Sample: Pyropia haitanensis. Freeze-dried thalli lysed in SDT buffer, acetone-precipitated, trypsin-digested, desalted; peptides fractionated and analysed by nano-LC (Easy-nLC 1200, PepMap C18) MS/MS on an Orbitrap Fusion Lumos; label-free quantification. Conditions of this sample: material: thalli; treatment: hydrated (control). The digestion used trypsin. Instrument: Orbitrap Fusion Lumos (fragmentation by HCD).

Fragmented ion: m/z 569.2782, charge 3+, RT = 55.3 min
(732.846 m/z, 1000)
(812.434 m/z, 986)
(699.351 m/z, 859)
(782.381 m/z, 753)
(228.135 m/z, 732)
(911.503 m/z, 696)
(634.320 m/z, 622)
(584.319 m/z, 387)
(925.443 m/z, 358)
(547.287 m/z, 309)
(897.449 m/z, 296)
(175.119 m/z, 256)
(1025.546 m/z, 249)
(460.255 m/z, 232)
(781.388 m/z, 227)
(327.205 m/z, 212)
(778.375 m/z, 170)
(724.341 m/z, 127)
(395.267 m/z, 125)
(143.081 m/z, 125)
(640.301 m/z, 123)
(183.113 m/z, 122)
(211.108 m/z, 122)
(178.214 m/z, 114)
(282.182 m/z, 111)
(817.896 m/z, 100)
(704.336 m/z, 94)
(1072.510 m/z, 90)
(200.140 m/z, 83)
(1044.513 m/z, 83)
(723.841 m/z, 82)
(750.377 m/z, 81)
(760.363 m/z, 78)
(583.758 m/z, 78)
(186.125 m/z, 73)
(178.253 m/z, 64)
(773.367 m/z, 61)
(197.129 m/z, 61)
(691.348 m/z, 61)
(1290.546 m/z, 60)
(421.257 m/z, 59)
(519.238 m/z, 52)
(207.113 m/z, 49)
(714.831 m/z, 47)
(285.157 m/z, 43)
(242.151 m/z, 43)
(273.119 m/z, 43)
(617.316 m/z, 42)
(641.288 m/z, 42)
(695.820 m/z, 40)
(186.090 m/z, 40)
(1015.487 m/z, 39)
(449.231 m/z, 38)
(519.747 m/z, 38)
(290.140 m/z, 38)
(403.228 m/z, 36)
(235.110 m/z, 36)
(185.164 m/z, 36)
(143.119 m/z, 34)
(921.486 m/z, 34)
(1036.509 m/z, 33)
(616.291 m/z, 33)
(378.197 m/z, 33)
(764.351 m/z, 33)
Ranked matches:
* AAVGQIESFFSSGLDR and a sodium ion in place of a proton (+21.982 Da), position not fixed by the fragments (90%)
Protein: Allophycocyanin beta 18 subunit (apcF, M9PQW0)
Annotated peaks:
175.119: y1
403.228: y3
460.255: y4
547.287: y5
634.320: y6
781.388: y7
1015.487: y9
583.758: y10++
640.301: y11++
704.336: y12++
732.846: y13++
782.381: y14++
817.896: y15++
143.081: b2
242.151: b3
691.348: b7
778.375: b8
925.443: b9
1072.510: b10
273.119: y2-NH3
764.351: y7-NH3
695.820: y12-NH3++
723.841: y13-H2O++
724.341: y13-NH3++
773.367: y14-H2O++
760.363: b8-H2O
750.377: a8
897.449: a9
1044.513: a10
186.090: int GQ
207.113: int SF-CO
228.135: int AVG
235.110: int SF
285.157: int VGQ